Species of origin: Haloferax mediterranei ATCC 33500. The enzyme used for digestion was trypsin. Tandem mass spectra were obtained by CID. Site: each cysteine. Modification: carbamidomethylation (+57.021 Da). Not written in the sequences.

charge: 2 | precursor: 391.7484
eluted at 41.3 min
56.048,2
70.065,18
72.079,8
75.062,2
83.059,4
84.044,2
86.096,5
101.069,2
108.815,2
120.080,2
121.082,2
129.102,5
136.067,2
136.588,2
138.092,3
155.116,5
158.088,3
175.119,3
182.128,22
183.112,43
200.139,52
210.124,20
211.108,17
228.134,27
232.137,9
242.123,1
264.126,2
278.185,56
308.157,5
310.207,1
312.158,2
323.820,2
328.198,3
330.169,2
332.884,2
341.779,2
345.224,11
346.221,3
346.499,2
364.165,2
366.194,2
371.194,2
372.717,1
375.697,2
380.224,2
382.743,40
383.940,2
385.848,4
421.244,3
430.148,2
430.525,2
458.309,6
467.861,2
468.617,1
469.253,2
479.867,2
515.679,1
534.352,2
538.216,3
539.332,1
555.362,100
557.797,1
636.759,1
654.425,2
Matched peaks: 175.119: y1, 232.137: y2, 345.224: y3, 458.309: y4, 555.362: y5, 278.185: y5 2+, 654.425: y6, 228.134: b2, 328.198: y3-NH3, 210.124: b2-H2O, 211.108: b2-NH3, 308.157: b3-NH3, 421.244: b4-NH3, 101.069: a1, 200.139: a2, 382.743: precursor-H2O 2+, 70.065: imm P, 72.079: imm V, 84.044: imm Q-NH3, 86.096: imm L/I
Suggested sequence: QVPIIGR
Probability correct: 0.99
Alternatives: none
Modified residues: none
Chemical formula: C35H63N11O9
Monoisotopic mass: 781.4810 Da
Intensity explained: 71%
From protein: Extracellular solute-binding protein (rbsB-2, I3R826)
Location: 445-451
Taxon: Haloferax mediterranei
Observed mass: 781.482 Da